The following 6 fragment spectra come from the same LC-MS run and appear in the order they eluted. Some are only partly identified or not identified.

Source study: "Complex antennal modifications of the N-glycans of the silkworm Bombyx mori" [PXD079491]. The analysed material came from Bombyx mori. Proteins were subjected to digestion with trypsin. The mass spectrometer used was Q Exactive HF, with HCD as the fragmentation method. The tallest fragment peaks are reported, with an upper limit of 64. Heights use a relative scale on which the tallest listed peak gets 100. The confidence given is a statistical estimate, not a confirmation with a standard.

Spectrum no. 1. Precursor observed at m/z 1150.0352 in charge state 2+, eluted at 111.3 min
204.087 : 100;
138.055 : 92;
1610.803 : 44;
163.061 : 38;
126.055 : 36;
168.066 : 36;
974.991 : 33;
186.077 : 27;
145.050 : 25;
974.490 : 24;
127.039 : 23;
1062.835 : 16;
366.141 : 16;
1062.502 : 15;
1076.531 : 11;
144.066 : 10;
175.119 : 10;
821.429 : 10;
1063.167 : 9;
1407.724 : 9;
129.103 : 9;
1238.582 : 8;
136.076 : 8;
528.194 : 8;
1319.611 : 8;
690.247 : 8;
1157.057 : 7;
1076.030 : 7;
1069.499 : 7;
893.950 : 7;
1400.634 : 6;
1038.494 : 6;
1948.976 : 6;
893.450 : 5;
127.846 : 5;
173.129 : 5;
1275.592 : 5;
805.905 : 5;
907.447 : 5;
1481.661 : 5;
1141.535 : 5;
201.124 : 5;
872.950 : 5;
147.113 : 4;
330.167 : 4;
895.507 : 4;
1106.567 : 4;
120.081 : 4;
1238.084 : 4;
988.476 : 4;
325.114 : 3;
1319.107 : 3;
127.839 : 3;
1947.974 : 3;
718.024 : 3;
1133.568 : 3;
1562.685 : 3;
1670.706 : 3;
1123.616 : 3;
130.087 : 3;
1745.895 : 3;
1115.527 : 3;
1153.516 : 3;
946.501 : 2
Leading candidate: SIELSVEEC[Carbamidomethyl]VDSHC[Carbamidomethyl]GIAHTR
ID confidence: 0.90
Ions assigned:
204.087 : 100 ?;
138.055 : 92 ?;
1610.803 : 44 ?;
163.061 : 38 ?;
126.055 : 36 ?;
168.066 : 36 ?;
974.991 : 33 ?;
186.077 : 27 ?;
145.050 : 25 ?;
974.490 : 24 ?;
127.039 : 23 ?;
1062.835 : 16 ?;
366.141 : 16 ?;
1062.502 : 15 ?;
1076.531 : 11 ?;
144.066 : 10 ?;
175.119 : 10 y1;
821.429 : 10 ?;
1063.167 : 9 ?;
1407.724 : 9 ?;
129.103 : 9 ?;
1238.582 : 8 ?;
136.076 : 8 ?;
528.194 : 8 ?;
1319.611 : 8 ?;
690.247 : 8 ?;
1157.057 : 7 ?;
1076.030 : 7 ?;
1069.499 : 7 ?;
893.950 : 7 ?;
1400.634 : 6 ?;
1038.494 : 6 y9;
1948.976 : 6 ?;
893.450 : 5 ?;
127.846 : 5 ?;
173.129 : 5 a2;
1275.592 : 5 ?;
805.905 : 5 ?;
907.447 : 5 ?;
1481.661 : 5 ?;
1141.535 : 5 ?;
201.124 : 5 b2;
872.950 : 5 ?;
147.113 : 4 ?;
330.167 : 4 b3;
895.507 : 4 ?;
1106.567 : 4 ?;
120.081 : 4 ?;
1238.084 : 4 ?;
988.476 : 4 ?;
325.114 : 3 ?;
1319.107 : 3 ?;
127.839 : 3 ?;
1947.974 : 3 ?;
718.024 : 3 ?;
1133.568 : 3 ?;
1562.685 : 3 ?;
1670.706 : 3 y14;
1123.616 : 3 ?;
130.087 : 3 ?;
1745.895 : 3 ?;
1115.527 : 3 ?;
1153.516 : 3 y10;
946.501 : 2 ?

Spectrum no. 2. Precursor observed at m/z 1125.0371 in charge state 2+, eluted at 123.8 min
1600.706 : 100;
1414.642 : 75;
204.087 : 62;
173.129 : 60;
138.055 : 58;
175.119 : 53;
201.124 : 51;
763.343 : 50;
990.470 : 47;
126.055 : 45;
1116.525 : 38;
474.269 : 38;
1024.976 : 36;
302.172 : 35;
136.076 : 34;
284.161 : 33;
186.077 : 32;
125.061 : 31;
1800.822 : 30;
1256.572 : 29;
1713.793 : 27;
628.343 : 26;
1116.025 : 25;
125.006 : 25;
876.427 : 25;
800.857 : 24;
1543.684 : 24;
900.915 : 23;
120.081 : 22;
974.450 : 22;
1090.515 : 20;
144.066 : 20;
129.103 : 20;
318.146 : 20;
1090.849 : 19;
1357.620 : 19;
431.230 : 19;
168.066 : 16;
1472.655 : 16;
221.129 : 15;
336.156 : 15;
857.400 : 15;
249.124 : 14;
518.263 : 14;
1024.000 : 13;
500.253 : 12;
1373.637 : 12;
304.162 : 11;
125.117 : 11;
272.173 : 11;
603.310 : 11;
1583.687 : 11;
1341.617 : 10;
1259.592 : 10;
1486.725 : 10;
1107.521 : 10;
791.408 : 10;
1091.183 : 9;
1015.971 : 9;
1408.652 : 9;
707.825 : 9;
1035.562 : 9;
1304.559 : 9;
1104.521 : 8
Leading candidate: TVTFSLGEGTEHNIC[Carbamidomethyl]EGIER
ID confidence: 0.99
Ions assigned:
1600.706 : 100 y14;
1414.642 : 75 y12;
204.087 : 62 ?;
173.129 : 60 a2;
138.055 : 58 ?;
175.119 : 53 y1;
201.124 : 51 b2;
763.343 : 50 y6;
990.470 : 47 y8;
126.055 : 45 ?;
1116.525 : 38 precursor-NH3²⁺;
474.269 : 38 y4;
1024.976 : 36 y18²⁺;
302.172 : 35 b3;
136.076 : 34 ?;
284.161 : 33 b3-H2O;
186.077 : 32 ?;
125.061 : 31 ?;
1800.822 : 30 y16;
1256.572 : 29 y10;
1713.793 : 27 y15;
628.343 : 26 ?;
1116.025 : 25 precursor-H2O²⁺;
125.006 : 25 ?;
876.427 : 25 y7;
800.857 : 24 y14²⁺;
1543.684 : 24 y13;
900.915 : 23 y16²⁺;
120.081 : 22 imm. F;
974.450 : 22 y17²⁺;
1090.515 : 20 ?;
144.066 : 20 ?;
129.103 : 20 ?;
318.146 : 20 int TFS-H2O;
1090.849 : 19 ?;
1357.620 : 19 y11;
431.230 : 19 b4-H2O;
168.066 : 16 ?;
1472.655 : 16 ?;
221.129 : 15 int TF-CO;
336.156 : 15 int TFS;
857.400 : 15 y15²⁺;
249.124 : 14 int TF;
518.263 : 14 b5-H2O;
1024.000 : 13 ?;
500.253 : 12 ?;
1373.637 : 12 b13;
304.162 : 11 y2;
125.117 : 11 ?;
272.173 : 11 ?;
603.310 : 11 y5;
1583.687 : 11 y14-NH3;
1341.617 : 10 ?;
1259.592 : 10 b12;
1486.725 : 10 b14;
1107.521 : 10 ?;
791.408 : 10 ?;
1091.183 : 9 ?;
1015.971 : 9 y18-H2O²⁺;
1408.652 : 9 ?;
707.825 : 9 y12²⁺;
1035.562 : 9 ?;
1304.559 : 9 ?;
1104.521 : 8 b11-H2O

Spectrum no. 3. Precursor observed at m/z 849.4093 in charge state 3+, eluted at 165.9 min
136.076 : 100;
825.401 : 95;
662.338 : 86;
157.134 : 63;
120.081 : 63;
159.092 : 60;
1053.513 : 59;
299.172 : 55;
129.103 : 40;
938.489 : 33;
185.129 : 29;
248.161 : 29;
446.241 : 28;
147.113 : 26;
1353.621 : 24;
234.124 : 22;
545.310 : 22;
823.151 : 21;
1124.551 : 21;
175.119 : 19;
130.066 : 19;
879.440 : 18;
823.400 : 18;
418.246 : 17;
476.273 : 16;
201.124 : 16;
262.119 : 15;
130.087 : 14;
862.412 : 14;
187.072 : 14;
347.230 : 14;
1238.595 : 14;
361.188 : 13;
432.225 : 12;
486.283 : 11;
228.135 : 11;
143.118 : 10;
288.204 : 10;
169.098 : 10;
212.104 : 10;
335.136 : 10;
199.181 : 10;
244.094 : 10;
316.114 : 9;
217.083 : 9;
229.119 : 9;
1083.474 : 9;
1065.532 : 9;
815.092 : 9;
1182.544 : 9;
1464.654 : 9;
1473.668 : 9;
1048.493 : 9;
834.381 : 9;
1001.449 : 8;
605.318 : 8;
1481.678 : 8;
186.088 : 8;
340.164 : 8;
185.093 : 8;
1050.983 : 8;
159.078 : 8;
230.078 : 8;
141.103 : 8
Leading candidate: AINFVGNYWQDNADLYGEEVTK
ID confidence: 0.99
Ions assigned:
136.076 : 100 imm. Y;
825.401 : 95 y7;
662.338 : 86 y6;
157.134 : 63 a2;
120.081 : 63 imm. F;
159.092 : 60 imm. W;
1053.513 : 59 y9;
299.172 : 55 b3;
129.103 : 40 y1-H2O;
938.489 : 33 y8;
185.129 : 29 b2;
248.161 : 29 y2;
446.241 : 28 b4;
147.113 : 26 y1;
1353.621 : 24 y12;
234.124 : 22 int NF-CO;
545.310 : 22 b5;
823.151 : 21 ?;
1124.551 : 21 y10;
175.119 : 19 ?;
130.066 : 19 ?;
879.440 : 18 b8;
823.400 : 18 ?;
418.246 : 17 a4;
476.273 : 16 y4;
201.124 : 16 int VT;
262.119 : 15 int NF;
130.087 : 14 y1-NH3;
862.412 : 14 b8-NH3;
187.072 : 14 int AD;
347.230 : 14 y3;
1238.595 : 14 y11;
361.188 : 13 int NFV;
432.225 : 12 ?;
486.283 : 11 ?;
228.135 : 11 int IN;
143.118 : 10 ?;
288.204 : 10 ?;
169.098 : 10 ?;
212.104 : 10 ?;
335.136 : 10 int GNY;
199.181 : 10 ?;
244.094 : 10 int QD;
316.114 : 9 int GEE;
217.083 : 9 ?;
229.119 : 9 int DL;
1083.474 : 9 ?;
1065.532 : 9 ?;
815.092 : 9 ?;
1182.544 : 9 ?;
1464.654 : 9 y13-NH3;
1473.668 : 9 ?;
1048.493 : 9 b9-NH3;
834.381 : 9 y14²⁺;
1001.449 : 8 y17²⁺;
605.318 : 8 y5;
1481.678 : 8 y13;
186.088 : 8 int NA;
340.164 : 8 ?;
185.093 : 8 ?;
1050.983 : 8 y18²⁺;
159.078 : 8 int AD-CO;
230.078 : 8 int DN;
141.103 : 8 ?

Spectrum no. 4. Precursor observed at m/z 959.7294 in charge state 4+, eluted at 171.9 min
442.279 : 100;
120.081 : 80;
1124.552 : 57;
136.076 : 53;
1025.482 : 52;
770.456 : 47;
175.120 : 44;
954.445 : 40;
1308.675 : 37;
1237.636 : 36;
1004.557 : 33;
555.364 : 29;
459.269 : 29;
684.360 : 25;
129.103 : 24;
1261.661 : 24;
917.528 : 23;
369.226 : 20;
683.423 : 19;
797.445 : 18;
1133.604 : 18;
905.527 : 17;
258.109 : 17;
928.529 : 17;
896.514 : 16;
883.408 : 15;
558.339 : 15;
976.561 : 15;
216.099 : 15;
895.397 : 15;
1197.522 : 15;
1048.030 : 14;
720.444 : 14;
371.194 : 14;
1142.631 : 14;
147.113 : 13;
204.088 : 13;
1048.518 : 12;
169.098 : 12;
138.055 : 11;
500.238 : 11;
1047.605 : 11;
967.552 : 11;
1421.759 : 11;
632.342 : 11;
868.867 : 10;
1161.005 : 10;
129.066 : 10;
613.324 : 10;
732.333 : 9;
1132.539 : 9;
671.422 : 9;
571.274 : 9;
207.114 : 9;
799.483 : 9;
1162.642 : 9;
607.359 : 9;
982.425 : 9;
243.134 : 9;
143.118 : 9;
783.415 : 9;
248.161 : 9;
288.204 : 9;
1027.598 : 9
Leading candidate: LAVHSVLGGAAADTSSQSQSNIMDSFGAESFSQLPAVR
ID confidence: 0.90
Ions assigned:
442.279 : 100 y4;
120.081 : 80 imm. F;
1124.552 : 57 ?;
136.076 : 53 ?;
1025.482 : 52 ?;
770.456 : 47 y7;
175.120 : 44 y1;
954.445 : 40 ?;
1308.675 : 37 ?;
1237.636 : 36 ?;
1004.557 : 33 y9;
555.364 : 29 y5;
459.269 : 29 y8²⁺;
684.360 : 25 ?;
129.103 : 24 ?;
1261.661 : 24 y12;
917.528 : 23 y8;
369.226 : 20 ?;
683.423 : 19 y6;
797.445 : 18 ?;
1133.604 : 18 y10;
905.527 : 17 b10;
258.109 : 17 int AAD;
928.529 : 17 ?;
896.514 : 16 ?;
883.408 : 15 ?;
558.339 : 15 ?;
976.561 : 15 b11;
216.099 : 15 int SQ;
895.397 : 15 ?;
1197.522 : 15 ?;
1048.030 : 14 b22²⁺;
720.444 : 14 b7;
371.194 : 14 ?;
1142.631 : 14 ?;
147.113 : 13 ?;
204.088 : 13 ?;
1048.518 : 12 ?;
169.098 : 12 int PA;
138.055 : 11 ?;
500.238 : 11 ?;
1047.605 : 11 b12;
967.552 : 11 ?;
1421.759 : 11 ?;
632.342 : 11 b14²⁺;
868.867 : 10 ?;
1161.005 : 10 ?;
129.066 : 10 int GA;
613.324 : 10 ?;
732.333 : 9 ?;
1132.539 : 9 ?;
671.422 : 9 ?;
571.274 : 9 ?;
207.114 : 9 ?;
799.483 : 9 ?;
1162.642 : 9 ?;
607.359 : 9 b6;
982.425 : 9 ?;
243.134 : 9 ?;
143.118 : 9 ?;
783.415 : 9 ?;
248.161 : 9 ?;
288.204 : 9 ?;
1027.598 : 9 ?

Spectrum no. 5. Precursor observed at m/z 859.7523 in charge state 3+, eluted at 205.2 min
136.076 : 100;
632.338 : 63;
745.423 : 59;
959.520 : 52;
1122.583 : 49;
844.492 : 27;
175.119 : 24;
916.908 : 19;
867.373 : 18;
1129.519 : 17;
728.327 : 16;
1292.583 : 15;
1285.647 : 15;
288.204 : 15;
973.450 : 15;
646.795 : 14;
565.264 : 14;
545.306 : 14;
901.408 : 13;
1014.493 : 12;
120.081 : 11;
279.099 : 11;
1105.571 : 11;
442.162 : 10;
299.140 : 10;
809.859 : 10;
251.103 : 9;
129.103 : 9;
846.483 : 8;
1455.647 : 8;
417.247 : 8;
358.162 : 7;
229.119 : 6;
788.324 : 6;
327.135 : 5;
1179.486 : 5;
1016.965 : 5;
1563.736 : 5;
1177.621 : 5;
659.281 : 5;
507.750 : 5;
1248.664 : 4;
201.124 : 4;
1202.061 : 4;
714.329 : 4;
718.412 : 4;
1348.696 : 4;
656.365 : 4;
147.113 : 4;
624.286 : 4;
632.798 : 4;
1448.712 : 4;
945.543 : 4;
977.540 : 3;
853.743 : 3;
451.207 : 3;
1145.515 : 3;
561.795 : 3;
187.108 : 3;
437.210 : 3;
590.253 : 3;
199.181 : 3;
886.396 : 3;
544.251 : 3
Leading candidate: DKHYDELIDYYYDVLSQEIR
ID confidence: 0.99
Ions assigned:
136.076 : 100 imm. Y;
632.338 : 63 y5;
745.423 : 59 y6;
959.520 : 52 y8;
1122.583 : 49 y9;
844.492 : 27 y7;
175.119 : 24 y1;
916.908 : 19 b14²⁺;
867.373 : 18 b13²⁺;
1129.519 : 17 b9;
728.327 : 16 b11²⁺;
1292.583 : 15 b10;
1285.647 : 15 y10;
288.204 : 15 y2;
973.450 : 15 b15²⁺;
646.795 : 14 b10²⁺;
565.264 : 14 b9²⁺;
545.306 : 14 y4;
901.408 : 13 b7;
1014.493 : 12 b8;
120.081 : 11 ?;
279.099 : 11 int YD;
1105.571 : 11 ?;
442.162 : 10 int DYY;
299.140 : 10 int YY-CO;
809.859 : 10 b12²⁺;
251.103 : 9 int YD-CO;
129.103 : 9 ?;
846.483 : 8 ?;
1455.647 : 8 b11;
417.247 : 8 y3;
358.162 : 7 int DEL;
229.119 : 6 int ID;
788.324 : 6 b6;
327.135 : 5 int YY;
1179.486 : 5 ?;
1016.965 : 5 b16²⁺;
1563.736 : 5 y12;
1177.621 : 5 ?;
659.281 : 5 b5;
507.750 : 5 b8²⁺;
1248.664 : 4 ?;
201.124 : 4 int LS;
1202.061 : 4 b19²⁺;
714.329 : 4 ?;
718.412 : 4 ?;
1348.696 : 4 ?;
656.365 : 4 ?;
147.113 : 4 ?;
624.286 : 4 ?;
632.798 : 4 ?;
1448.712 : 4 y11;
945.543 : 4 ?;
977.540 : 3 ?;
853.743 : 3 precursor-H2O³⁺;
451.207 : 3 b7²⁺;
1145.515 : 3 b18²⁺;
561.795 : 3 y9²⁺;
187.108 : 3 ?;
437.210 : 3 ?;
590.253 : 3 ?;
199.181 : 3 ?;
886.396 : 3 ?;
544.251 : 3 b4

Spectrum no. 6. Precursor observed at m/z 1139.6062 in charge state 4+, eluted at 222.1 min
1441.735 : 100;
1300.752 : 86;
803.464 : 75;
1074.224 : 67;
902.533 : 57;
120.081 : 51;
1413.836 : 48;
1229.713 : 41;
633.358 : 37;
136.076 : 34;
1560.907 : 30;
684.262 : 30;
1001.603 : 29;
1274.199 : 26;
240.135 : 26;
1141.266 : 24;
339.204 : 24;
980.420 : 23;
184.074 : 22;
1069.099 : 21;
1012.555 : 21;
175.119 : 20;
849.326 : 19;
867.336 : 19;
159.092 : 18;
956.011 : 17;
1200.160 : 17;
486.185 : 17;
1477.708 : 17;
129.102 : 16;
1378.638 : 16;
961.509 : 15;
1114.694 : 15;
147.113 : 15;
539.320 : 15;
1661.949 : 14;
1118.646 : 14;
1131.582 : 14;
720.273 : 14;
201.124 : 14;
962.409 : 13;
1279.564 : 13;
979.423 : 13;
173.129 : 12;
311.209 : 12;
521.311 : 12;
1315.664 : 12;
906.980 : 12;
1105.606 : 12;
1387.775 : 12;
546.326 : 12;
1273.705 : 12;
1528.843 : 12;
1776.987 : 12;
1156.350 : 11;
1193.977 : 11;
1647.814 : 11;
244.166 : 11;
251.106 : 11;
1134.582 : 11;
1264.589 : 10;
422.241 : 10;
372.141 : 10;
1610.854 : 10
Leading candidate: SYTNAENVVPTSTFSAINLFYVLLVPAVILWYAYWRMSR
ID confidence: 0.60
Ions assigned:
1441.735 : 100 ?;
1300.752 : 86 ?;
803.464 : 75 ?;
1074.224 : 67 ?;
902.533 : 57 ?;
120.081 : 51 imm. F;
1413.836 : 48 ?;
1229.713 : 41 ?;
633.358 : 37 ?;
136.076 : 34 imm. Y;
1560.907 : 30 ?;
684.262 : 30 ?;
1001.603 : 29 ?;
1274.199 : 26 y20²⁺ isotope;
240.135 : 26 ?;
1141.266 : 24 ?;
339.204 : 24 ?;
980.420 : 23 ?;
184.074 : 22 ?;
1069.099 : 21 y17²⁺;
1012.555 : 21 y16²⁺;
175.119 : 20 y1;
849.326 : 19 ?;
867.336 : 19 ?;
159.092 : 18 imm. W;
956.011 : 17 y15²⁺;
1200.160 : 17 y19²⁺;
486.185 : 17 ?;
1477.708 : 17 ?;
129.102 : 16 ?;
1378.638 : 16 ?;
961.509 : 15 ?;
1114.694 : 15 ?;
147.113 : 15 ?;
539.320 : 15 ?;
1661.949 : 14 ?;
1118.646 : 14 y18²⁺;
1131.582 : 14 ?;
720.273 : 14 ?;
201.124 : 14 ?;
962.409 : 13 ?;
1279.564 : 13 ?;
979.423 : 13 ?;
173.129 : 12 ?;
311.209 : 12 ?;
521.311 : 12 ?;
1315.664 : 12 ?;
906.980 : 12 ?;
1105.606 : 12 ?;
1387.775 : 12 ?;
546.326 : 12 ?;
1273.705 : 12 y20²⁺;
1528.843 : 12 ?;
1776.987 : 12 ?;
1156.350 : 11 ?;
1193.977 : 11 ?;
1647.814 : 11 ?;
244.166 : 11 ?;
251.106 : 11 b2;
1134.582 : 11 ?;
1264.589 : 10 ?;
422.241 : 10 ?;
372.141 : 10 ?;
1610.854 : 10 ?
Probably co-isolated: SGETEDTFIADLVVGLSTGQIK (2+, m/z 1140.60): y1 147.11, y5 546.33, y6 633.36, b7 720.27, y8 803.46, b8 867.34, y9 902.53, b9 980.42, y10 1001.60, y11 1114.69, y12 1229.71, y13 1300.75, b13 1378.64, y14 1413.84, b14 1477.71, y15 1560.91, b16 1647.81, y16 1661.95, y17 1776.99